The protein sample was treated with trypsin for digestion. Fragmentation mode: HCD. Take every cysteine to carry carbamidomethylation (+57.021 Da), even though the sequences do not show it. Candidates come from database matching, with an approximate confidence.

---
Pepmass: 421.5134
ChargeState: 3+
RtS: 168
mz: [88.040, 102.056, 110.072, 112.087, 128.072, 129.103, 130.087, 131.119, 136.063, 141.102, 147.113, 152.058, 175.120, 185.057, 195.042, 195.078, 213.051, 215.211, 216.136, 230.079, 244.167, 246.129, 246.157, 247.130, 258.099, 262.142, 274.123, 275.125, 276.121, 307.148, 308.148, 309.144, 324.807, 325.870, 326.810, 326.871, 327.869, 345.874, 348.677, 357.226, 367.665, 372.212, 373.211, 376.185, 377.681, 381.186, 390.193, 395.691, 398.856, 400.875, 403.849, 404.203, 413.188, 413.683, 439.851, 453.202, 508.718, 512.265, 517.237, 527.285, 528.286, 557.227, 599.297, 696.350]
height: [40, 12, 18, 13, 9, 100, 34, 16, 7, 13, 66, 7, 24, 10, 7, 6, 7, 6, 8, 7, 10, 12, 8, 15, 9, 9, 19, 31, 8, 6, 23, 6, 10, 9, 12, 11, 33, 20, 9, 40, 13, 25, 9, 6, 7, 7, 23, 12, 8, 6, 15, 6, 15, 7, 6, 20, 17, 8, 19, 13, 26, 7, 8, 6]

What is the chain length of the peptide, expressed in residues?
Its length is 10 residues.

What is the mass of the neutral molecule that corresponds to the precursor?
The m/z less the proton mass (1.00728), all multiplied by 3, is 1261.518 Da.

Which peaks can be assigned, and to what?
147.113,y1 +K
262.142,y2 +D
376.185,y3 +N
395.691,y6²⁺ +REE
453.202,y7²⁺ +D
517.237,y8²⁺ +Q
230.079,b2 +DN
129.103,y1-H2O
130.087,y1-NH3
508.718,y8-NH3²⁺
213.051,b2-NH3
88.040,a1
102.056,imm. E
112.087,imm. R-NH3

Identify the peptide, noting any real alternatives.
DNQDREENDK
Match confidence: 99%

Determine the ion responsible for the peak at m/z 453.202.
It is y7²⁺ at m/z 453.202: the last 7 residues (DREENDK), charge 2+.

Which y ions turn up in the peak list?
y1, y2, y3, y6, y7 and y8.

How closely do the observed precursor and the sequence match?
The expected m/z is 421.5130, making the error +1.0 ppm.

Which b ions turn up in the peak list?
b2.